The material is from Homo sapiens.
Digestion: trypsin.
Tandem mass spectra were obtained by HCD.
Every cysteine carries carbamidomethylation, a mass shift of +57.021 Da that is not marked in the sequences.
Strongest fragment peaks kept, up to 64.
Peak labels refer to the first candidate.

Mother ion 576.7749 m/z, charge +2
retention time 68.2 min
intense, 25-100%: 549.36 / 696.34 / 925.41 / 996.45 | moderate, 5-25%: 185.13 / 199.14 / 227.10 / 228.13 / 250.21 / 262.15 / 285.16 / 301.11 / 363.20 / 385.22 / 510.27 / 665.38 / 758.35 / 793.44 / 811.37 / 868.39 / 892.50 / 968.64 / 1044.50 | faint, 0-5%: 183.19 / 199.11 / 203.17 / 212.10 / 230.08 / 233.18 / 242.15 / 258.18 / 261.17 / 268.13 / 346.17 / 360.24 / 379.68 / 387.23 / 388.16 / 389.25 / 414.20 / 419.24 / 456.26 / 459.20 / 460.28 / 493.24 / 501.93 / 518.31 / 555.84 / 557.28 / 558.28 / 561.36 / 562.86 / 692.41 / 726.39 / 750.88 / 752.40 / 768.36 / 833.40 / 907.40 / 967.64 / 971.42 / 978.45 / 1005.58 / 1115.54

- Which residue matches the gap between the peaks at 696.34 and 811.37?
  Spacing 115.03 -> aspartate (D), residue mass 115.03.

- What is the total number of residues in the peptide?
  10 residues in total.

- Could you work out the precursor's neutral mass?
  The calculation (m/z − 1.00728) × 2 returns 1151.535 Da.

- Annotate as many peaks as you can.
  228.13: b2, 230.08: int GGD, 262.15: y2, 285.16: b3, 301.11: int AGGD, 346.17: y3-NH3, 363.20: y3, 493.24: y4-NH3, 510.27: y4, 696.34: y5, 811.37: y6, 868.39: y7, 907.40: y8-H2O, 925.41: y8, 996.45: y9

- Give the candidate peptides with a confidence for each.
  (carb)-LAGGDWFTSR
Certainty: secure

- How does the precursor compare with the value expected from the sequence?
  The calculated value is m/z 576.7753, and the resulting error is -0.6 ppm.